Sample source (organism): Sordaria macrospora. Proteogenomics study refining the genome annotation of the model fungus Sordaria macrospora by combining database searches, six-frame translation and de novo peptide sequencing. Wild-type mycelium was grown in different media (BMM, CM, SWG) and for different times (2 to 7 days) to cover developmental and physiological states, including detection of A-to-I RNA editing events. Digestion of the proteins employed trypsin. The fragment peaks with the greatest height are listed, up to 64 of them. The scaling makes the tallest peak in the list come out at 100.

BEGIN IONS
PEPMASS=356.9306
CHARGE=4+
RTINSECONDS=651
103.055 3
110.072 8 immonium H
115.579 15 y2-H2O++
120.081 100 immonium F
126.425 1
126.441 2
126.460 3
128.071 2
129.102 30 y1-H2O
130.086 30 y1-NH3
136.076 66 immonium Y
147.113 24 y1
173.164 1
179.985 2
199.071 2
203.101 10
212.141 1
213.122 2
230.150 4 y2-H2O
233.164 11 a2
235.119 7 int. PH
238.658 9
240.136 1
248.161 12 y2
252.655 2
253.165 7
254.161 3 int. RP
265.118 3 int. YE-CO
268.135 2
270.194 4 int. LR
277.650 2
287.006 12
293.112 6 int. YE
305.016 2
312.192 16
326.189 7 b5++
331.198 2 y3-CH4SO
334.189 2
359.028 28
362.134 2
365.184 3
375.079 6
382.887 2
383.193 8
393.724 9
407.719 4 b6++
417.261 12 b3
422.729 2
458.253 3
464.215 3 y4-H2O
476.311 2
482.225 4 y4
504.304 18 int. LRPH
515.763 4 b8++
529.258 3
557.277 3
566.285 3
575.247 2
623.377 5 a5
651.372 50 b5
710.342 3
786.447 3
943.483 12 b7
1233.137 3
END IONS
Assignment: FLRPHYESM[Oxidation]TK
P(correct): 99%
Other contenders: none in contention
Mass error: +1.0 ppm | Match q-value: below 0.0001 | Organism: Sordaria macrospora | Order not shown by the fragments: F1-R3, P4-H5